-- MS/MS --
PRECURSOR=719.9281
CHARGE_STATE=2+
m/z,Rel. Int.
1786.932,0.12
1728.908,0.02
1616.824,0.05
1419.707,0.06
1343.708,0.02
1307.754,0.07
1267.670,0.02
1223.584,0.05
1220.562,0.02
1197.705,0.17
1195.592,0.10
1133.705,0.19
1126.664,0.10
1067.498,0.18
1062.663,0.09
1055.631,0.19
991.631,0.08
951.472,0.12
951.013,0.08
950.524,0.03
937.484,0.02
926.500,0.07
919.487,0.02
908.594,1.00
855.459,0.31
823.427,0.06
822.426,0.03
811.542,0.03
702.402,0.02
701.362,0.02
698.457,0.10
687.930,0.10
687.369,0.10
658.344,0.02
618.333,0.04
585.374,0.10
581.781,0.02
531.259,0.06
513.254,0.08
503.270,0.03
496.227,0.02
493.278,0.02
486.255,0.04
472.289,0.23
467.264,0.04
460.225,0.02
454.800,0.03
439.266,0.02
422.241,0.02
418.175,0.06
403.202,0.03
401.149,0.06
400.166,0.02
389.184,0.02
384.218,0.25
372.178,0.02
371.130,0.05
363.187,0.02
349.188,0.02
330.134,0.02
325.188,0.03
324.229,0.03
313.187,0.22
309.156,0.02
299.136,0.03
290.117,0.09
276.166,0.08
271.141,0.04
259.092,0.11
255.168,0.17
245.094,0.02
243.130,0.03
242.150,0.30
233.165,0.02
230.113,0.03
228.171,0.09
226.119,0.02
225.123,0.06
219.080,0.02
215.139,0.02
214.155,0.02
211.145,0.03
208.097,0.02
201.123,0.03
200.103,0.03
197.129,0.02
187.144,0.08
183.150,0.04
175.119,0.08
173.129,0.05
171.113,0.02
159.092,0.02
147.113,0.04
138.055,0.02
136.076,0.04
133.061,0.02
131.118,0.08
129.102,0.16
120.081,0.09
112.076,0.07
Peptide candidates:
1. IQAAM(+15.99)PILLPSLR - 0.99
Modified residues: oxidation on M5; Calculated monoisotopic mass: 1437.8378 Da; Error: +2.7 ppm; Share of listed intensity explained: 51%; Bond coverage: 9 of 12
Fragment assignments: 908.594 -> y8 | 242.150 -> b2 | 472.289 -> y4 | 313.187 -> b3 | 1055.631 -> y9 | 1133.705 -> y11-CH4SO | 1197.705 -> y11 | 698.457 -> y6 | 687.930 -> precursor-CH4SO 2+ | 1126.664 -> y10 | 585.374 -> y5 | 290.117 -> internal-AAM(+15.99) | 1062.663 -> y10-CH4SO | 991.631 -> y9-CH4SO | 175.119 -> y1 | 513.254 -> b5-H2O | 1307.754 -> y12-H2O | 418.175 -> internal-QAAM(+15.99) | 225.123 -> b2-NH3 | 531.259 -> b5 | 173.129 -> internal-SL-CO | 467.264 -> b5-CH4SO | 183.150 -> internal-PI-CO | 271.141 -> internal-QAA | 454.800 -> y8 2+ | 200.103 -> internal-QA | 324.229 -> internal-PIL | 201.123 -> internal-SL | 211.145 -> internal-PI | 811.542 -> y7 | 219.080 -> internal-AM(+15.99) | 214.155 -> a2 | 245.094 -> internal-M(+15.99)P

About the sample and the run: Species sampled: Arabidopsis thaliana. Proximity labeling (TurboID) was used to identify proteins near the glutaredoxin-like protein ROXY9/CEPD in Arabidopsis roots, to understand how CEPDs activate nitrogen starvation response genes through TGA1/TGA4 transcription factors. Roots from UBQ10:HA2-TurboID-ROXY9 lines (cepd quadruple mutant background) and a UBQ10:HA2-TurboID control line, grown under full-nutrition or full-to-low nitrogen transfer regimes, were biotin-labeled in 4 independent experiments. The sample: strain: Col-0; material: root; treatment: biotin 150 µM, 1 h; extract: streptavidin pull-down of biotinylated proteins. Cleavage enzyme: trypsin. Spectra from Q Exactive HF. Processing: isotope clusters collapsed and converted to charge 1; other peaks left as measured.